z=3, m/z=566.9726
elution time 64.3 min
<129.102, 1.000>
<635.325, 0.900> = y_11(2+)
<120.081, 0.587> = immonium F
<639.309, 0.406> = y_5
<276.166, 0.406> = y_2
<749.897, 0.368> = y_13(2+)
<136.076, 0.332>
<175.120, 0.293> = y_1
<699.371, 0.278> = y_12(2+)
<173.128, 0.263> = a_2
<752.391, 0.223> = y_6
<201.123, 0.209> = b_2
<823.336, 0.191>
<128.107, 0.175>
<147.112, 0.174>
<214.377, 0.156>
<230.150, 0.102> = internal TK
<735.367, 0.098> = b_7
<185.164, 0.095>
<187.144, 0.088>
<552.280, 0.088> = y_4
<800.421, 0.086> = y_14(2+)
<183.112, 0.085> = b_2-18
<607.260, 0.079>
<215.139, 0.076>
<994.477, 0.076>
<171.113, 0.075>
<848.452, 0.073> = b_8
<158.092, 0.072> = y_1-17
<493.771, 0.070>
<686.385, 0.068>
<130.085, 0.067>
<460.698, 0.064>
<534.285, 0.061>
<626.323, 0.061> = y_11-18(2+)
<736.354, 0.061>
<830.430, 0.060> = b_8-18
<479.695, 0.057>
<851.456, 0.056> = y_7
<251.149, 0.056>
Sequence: VTTKPADIVISFETR plus a sodium ion in place of a proton (+21.982 Da), site not determined (prob. 0.90)
Observed mass: 1697.896 Da

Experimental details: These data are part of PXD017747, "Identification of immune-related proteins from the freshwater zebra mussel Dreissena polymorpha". Sample source (organism): Dreissena polymorpha. The sample was digested using trypsin. The mass spectrometer used for acquisition was Q Exactive HF.